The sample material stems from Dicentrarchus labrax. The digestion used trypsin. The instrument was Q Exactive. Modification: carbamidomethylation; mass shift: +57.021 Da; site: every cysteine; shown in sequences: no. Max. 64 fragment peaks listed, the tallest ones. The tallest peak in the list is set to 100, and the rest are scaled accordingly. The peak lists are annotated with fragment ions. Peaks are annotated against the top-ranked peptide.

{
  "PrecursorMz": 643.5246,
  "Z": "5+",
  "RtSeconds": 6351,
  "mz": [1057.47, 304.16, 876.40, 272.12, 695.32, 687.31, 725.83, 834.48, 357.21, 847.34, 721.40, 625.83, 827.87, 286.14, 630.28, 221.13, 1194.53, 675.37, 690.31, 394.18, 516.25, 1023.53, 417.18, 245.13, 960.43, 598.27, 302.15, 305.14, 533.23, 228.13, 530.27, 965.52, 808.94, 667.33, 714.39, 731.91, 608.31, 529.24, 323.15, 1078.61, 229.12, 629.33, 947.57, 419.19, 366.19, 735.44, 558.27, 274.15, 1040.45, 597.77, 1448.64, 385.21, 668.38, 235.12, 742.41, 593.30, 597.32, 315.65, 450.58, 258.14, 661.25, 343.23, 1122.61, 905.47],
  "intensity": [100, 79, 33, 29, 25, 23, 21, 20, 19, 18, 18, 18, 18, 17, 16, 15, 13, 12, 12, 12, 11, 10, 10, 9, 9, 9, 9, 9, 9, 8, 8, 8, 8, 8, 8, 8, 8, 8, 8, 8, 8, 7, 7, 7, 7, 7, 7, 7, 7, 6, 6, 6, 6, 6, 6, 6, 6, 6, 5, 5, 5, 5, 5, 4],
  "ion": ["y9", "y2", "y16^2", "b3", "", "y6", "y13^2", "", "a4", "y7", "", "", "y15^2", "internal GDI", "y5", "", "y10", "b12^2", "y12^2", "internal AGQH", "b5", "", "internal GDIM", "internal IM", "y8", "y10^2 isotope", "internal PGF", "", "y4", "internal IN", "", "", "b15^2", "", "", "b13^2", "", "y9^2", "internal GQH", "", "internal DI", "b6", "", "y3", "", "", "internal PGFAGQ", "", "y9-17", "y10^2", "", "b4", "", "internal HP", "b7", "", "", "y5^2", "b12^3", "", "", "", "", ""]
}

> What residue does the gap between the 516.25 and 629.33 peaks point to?
The match is leucine or isoleucine (L/I): gap 113.08, residue mass 113.08.

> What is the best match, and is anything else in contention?
  VGDIMLIKDHINLPGFAGQHPLCGPNDER (firm)